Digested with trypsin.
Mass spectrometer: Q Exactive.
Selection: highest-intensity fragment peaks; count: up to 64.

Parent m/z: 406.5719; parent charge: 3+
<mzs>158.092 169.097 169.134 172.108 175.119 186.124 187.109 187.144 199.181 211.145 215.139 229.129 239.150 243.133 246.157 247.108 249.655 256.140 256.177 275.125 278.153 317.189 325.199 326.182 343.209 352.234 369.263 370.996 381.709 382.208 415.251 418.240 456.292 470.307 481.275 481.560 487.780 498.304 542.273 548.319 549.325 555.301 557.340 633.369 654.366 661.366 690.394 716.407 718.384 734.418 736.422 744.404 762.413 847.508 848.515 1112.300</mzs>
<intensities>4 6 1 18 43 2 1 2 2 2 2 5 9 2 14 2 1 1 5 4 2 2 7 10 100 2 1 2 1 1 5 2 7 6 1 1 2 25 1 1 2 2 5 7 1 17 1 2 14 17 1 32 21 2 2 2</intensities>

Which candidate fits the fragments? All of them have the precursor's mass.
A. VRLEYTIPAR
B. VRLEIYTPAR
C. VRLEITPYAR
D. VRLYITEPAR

VRLEYTIPAR, listed as A.

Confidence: firm
Annotated peaks: 343.209 y3, 175.119 y1, 744.404 b6-H2O, 498.304 b4, 762.413 b6, 172.108 y3^2+, 734.418 a6, 661.366 b5, 246.157 y2, 326.182 y3-NH3, 239.150 b2-NH3, 325.199 y3-H2O, 456.292 y4, 633.369 a5, 470.307 a4, 169.097 internal PA, 229.129 y2-NH3, 557.340 y5, 256.177 b2, 158.092 y1-NH3, 187.144 internal TI-CO, 243.133 internal LE, 352.234 b3-NH3, 215.139 internal TI, 211.145 internal IP, 481.275 b4-NH3, 381.709 b6^2+, 369.263 b3, 249.655 b4^2+